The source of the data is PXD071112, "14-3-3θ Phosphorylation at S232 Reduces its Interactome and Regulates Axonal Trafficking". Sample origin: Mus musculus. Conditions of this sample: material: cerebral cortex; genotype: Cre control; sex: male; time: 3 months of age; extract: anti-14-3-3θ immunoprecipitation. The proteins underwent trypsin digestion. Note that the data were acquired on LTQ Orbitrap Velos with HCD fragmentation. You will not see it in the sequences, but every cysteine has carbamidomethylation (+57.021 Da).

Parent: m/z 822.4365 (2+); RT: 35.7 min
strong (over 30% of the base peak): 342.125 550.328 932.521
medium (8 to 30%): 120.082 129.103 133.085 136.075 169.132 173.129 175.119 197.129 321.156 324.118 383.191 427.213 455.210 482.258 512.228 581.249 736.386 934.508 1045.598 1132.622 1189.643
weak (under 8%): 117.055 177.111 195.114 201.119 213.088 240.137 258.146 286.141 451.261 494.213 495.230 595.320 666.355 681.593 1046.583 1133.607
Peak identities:
mz,ion
136.075,imm. Y
175.119,y1
201.119,internal SL
213.088,b2
321.156,y2-NH3
324.118,b3-H2O
342.125,b3
383.191,internal PVAD
427.213,a4
451.261,y3
455.210,b4
482.258,internal PVADV
494.213,b5-H2O
512.228,b5
550.328,y4
581.249,b6-H2O
595.320,y11++
736.386,y6
932.521,y8
1045.598,y9
1132.622,y10
1189.643,y11
Interpretation: [Gln->pyro-Glu]-QTELGSLPVADVLYR
Reliability: high
Molecular formula: C74H118N18O24
Theoretical neutral mass: 1642.8566 Da
Bond coverage: 10 of 14
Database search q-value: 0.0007
Source protein: HECT domain E3 ubiquitin protein ligase 4 (Hectd4, E9Q2E4)
Order taken from the database: Q1-T2, P8-V9, A10-D11, L13-Y14